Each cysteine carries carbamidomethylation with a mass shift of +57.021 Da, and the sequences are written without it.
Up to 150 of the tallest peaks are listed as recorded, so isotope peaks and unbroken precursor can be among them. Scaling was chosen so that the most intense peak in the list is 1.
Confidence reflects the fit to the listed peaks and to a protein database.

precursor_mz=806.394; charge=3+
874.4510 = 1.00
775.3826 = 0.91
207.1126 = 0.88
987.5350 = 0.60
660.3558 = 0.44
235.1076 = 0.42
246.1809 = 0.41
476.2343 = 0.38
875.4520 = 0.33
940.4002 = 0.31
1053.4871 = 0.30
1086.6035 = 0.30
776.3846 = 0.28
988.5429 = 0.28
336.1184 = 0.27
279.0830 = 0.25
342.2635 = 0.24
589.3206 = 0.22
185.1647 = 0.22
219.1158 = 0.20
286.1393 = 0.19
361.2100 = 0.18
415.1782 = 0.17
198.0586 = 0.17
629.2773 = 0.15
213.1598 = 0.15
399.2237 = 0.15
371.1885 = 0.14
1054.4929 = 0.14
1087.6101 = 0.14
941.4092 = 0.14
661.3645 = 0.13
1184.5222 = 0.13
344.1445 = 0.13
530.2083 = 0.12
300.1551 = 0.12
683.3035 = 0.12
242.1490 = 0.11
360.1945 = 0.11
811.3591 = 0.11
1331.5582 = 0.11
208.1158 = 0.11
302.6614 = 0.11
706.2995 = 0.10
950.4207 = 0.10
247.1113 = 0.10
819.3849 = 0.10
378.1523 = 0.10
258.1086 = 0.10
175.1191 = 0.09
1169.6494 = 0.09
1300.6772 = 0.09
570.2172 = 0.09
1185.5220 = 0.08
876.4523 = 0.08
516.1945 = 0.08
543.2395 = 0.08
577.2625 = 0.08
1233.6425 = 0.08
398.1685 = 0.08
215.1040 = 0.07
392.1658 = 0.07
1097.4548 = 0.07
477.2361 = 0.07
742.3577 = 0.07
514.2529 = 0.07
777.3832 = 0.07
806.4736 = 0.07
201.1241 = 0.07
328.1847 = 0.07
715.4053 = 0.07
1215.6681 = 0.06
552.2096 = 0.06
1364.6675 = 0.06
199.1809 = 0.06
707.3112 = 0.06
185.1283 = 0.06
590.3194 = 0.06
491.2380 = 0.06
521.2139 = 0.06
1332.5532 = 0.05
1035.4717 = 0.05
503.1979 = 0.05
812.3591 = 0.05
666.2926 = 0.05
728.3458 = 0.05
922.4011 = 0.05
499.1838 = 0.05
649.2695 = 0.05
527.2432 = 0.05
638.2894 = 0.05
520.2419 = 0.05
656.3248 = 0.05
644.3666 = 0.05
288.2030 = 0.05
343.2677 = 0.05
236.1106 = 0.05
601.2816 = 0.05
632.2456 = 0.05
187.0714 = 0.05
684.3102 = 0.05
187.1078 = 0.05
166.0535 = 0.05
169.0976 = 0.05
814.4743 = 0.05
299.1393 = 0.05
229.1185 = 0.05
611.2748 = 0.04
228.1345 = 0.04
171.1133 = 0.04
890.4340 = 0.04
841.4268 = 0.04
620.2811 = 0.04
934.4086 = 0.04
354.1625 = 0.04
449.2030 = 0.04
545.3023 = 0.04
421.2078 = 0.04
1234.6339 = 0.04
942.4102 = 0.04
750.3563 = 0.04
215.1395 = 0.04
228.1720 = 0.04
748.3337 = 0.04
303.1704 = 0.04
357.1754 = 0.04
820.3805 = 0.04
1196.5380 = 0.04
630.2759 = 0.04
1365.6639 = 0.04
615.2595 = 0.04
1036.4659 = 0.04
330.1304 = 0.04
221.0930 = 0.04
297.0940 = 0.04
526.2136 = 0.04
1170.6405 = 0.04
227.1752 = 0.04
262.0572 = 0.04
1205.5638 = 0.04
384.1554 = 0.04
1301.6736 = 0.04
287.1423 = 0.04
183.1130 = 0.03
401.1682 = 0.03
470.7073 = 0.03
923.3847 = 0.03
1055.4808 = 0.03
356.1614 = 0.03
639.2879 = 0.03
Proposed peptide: AYYGDLQEIMM(ox)VLVDAIDDVK
Match confidence: 0.98
Other contenders: none
Mods: oxidation on M11 | Molecular formula: C107H169N23O36S2 | Matched intensity: 74% | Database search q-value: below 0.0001 | Source protein: Dipeptidyl peptidase 3 (EmuJ_001028100, A0A068YK72) | Taxon: Echinococcus multilocularis
Peak annotations: 185.1283 int(AI), 185.1647 int(VL-CO), 187.0714 int(DA), 187.1078 int(VD-CO), 201.1241 int(DL-CO), 207.1126 a(2), 208.1158 a(2) iso1, 213.1598 int(VL), 215.1040 int(VD), 219.1158 int(M(ox)V-CO), 221.0930 int(YG), 228.1720 y(2)-H2O, 229.1185 int(DL), 235.1076 b(2), 236.1106 b(2) iso1, 242.1490 int(LQ), 246.1809 y(2), 247.1113 int(M(ox)V), 258.1086 int(QE), 279.0830 int(MM(ox)), 286.1393 int(GDL), 287.1423 int(GDL) iso1, 300.1551 int(DAI), 328.1847 int(LVD), 330.1304 int(DDV), 336.1184 int(YGD), 344.1445 int(IDD), 357.1754 int(DLQ), 360.1945 int(M(ox)VL), 361.2100 y(3), 378.1523 int(MM(ox)V), 384.1554 int(YYG), 392.1658 int(IMM(ox)), 398.1685 b(3), 399.2237 int(LVDA), 449.2030 int(YGDL), 476.2343 y(4), 477.2361 y(4) iso1, 491.2380 int(IMM(ox)V), 499.1838 int(YYGD), 552.2096 b(5)-H2O, 570.2172 b(5), 589.3206 y(5), 590.3194 y(5) iso1, 660.3558 y(6), 661.3645 y(6) iso1, 683.3035 b(6), 684.3102 b(6) iso1, 775.3826 y(7), 776.3846 y(7) iso1, 777.3832 y(7) iso2, 811.3591 b(7), 812.3591 b(7) iso1, 874.4510 y(8), 875.4520 y(8) iso1, 876.4523 y(8) iso2, 922.4011 b(8)-H2O, 923.3847 b(8)-NH3, 940.4002 b(8), 941.4092 b(8) iso1, 942.4102 b(8) iso2, 987.5350 y(9), 988.5429 y(9) iso1, 1035.4717 b(9)-H2O, 1036.4659 b(9)-H2O iso1, 1053.4871 b(9), 1054.4929 b(9) iso1, 1086.6035 y(10), 1087.6101 y(10) iso1, 1184.5222 b(10), 1185.5220 b(10) iso1, 1233.6425 y(11), 1300.6772 y(12)-CH4SO, 1301.6736 y(12)-CH4SO iso1, 1331.5582 b(11), 1332.5532 b(11) iso1, 1364.6675 y(12), 1365.6639 y(12) iso1

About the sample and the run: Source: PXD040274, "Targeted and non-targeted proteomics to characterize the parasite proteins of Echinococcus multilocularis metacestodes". Sample origin: Echinococcus multilocularis. Recorded for this sample: material: metacestode vesicle tissue; method: nanoLC C18, Q Exactive, data-dependent label-free. Proteins were cut into peptides with trypsin. Fragmentation used: HCD.